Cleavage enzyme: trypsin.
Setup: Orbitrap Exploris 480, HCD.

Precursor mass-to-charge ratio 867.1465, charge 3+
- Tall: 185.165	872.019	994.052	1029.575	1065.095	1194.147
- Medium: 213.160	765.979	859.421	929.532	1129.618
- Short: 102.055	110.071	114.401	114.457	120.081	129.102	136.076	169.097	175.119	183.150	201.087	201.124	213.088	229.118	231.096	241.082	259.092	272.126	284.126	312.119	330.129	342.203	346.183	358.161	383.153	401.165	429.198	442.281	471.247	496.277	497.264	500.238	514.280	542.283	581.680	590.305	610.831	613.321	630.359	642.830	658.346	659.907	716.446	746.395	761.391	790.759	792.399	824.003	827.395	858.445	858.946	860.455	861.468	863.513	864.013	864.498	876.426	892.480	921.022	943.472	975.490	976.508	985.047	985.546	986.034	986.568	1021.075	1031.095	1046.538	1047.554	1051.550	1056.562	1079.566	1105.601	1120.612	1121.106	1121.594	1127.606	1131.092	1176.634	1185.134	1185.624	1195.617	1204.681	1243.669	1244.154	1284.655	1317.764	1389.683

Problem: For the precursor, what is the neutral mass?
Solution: The value is 2598.418 Da, the product of (m/z − 1.00728) and 3.

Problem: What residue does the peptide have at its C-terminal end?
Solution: The residue is arginine (R).

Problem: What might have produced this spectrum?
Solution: LVEEAAEDPDVIAIKQVLYRTAR
Chance of being right: 99%

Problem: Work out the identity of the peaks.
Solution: 102.055 imm(E); 136.076 imm(Y); 175.119 y1; 185.165 a2; 201.087 int EA; 201.124 int VE-CO; 213.088 int DP; 213.160 b2; 229.118 int VE; 231.096 int EE-CO; 241.082 int EE-H2O; 259.092 int EE; 272.126 int EAA; 312.119 int EEA-H2O; 330.129 int EEA; 342.203 b3; 358.161 int VEE; 401.165 int EEAA; 429.198 int VEEA; 471.247 b4; 496.277 int PDVIA; 542.283 b5; 613.321 b6; 659.907 y11²⁺; 716.446 y12²⁺; 765.979 y13²⁺; 863.513 y15-NH3²⁺; 864.013 y15-NH3²⁺ iso1; 872.019 y15²⁺; 921.022 y16-NH3²⁺; 929.532 y16²⁺; 985.047 y17-H2O²⁺; 985.546 y17-NH3²⁺; 994.052 y17²⁺; 1029.575 y18²⁺; 1065.095 y19²⁺; 1120.612 y20-H2O²⁺; 1121.106 y20-NH3²⁺; 1129.618 y20²⁺; 1185.134 y21-H2O²⁺; 1185.624 y21-NH3²⁺; 1194.147 y21²⁺; 1243.669 y22²⁺
Apparently also in the isolation window: KPGEEIPAGSLPLTYAVDMSTPVAR (3+, m/z 867.12): 442.281 y4; 630.359 y6; 876.426 y8; 975.490 y9; 1046.538 y10; 1176.634 b12